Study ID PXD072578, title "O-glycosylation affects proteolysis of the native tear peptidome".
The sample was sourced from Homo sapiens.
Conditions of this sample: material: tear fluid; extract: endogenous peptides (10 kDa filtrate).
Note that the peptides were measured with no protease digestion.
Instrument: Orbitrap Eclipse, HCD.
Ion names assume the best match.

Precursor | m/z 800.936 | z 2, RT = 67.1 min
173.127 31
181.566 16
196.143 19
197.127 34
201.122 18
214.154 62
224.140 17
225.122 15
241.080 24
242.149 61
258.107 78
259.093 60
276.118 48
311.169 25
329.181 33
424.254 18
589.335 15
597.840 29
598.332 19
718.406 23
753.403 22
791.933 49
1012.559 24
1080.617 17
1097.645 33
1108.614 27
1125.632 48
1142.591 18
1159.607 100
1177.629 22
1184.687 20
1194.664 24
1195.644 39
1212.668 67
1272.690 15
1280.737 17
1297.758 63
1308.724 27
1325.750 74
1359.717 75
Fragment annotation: 173.127 -> LS-28 internal, 201.122 -> LS internal, 214.154 -> a2, 224.140 -> b2-18, 225.122 -> b2-17, 242.149 -> b2, 258.107 -> y2-18, 259.093 -> y2-17, 276.118 -> y2, 311.169 -> b3-18, 329.181 -> b3, 424.254 -> b4-18, 718.406 -> b13-18^2+, 791.933 -> prec-18^2+, 1097.645 -> a10, 1108.614 -> b10-17, 1125.632 -> b10, 1159.607 -> y10, 1194.664 -> b11-18, 1195.644 -> b11-17, 1212.668 -> b11, 1272.690 -> y11, 1297.758 -> a12, 1308.724 -> b12-17, 1325.750 -> b12, 1359.717 -> y12
Rank 1: QLSLPRFPSVSLQE (prob. 90%)
Modified residues: none; Monoisotopic mass: 1599.8621 Da; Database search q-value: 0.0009; From protein: Proline-rich protein 4 (PRR4, Q16378); Taxon: Homo sapiens; Order not shown by the fragments: Q1-L2, P5-V10, Q13-E14